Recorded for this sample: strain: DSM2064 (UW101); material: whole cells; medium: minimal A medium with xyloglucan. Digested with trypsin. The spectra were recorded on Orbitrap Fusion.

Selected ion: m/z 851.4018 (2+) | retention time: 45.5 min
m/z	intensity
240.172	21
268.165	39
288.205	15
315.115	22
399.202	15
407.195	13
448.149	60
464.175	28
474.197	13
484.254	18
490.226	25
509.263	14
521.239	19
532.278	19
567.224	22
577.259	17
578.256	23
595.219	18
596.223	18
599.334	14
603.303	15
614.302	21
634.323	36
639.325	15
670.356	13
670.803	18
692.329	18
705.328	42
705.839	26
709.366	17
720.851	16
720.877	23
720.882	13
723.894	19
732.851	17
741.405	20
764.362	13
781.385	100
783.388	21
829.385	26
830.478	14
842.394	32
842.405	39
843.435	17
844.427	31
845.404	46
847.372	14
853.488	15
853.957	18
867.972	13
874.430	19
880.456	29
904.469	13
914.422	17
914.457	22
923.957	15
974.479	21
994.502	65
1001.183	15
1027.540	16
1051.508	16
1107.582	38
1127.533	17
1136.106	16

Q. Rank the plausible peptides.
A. MSNDFLNVFLNEMK
Conf.: 99%

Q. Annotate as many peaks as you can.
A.
| m/z | ion |
|---|---|
| 315.115 | b(3)-18 |
| 407.195 | y(3) |
| 448.149 | b(4) |
| 464.175 | int. SNDF |
| 490.226 | int. NDFL |
| 521.239 | y(4) |
| 567.224 | a(5) |
| 595.219 | b(5) |
| 634.323 | y(5) |
| 764.362 | y(6)-17 |
| 781.385 | y(6) |
| 842.394 | precursor-18(2+) |
| 880.456 | y(7) |
| 994.502 | y(8) |
| 1107.582 | y(9) |

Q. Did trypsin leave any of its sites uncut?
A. None.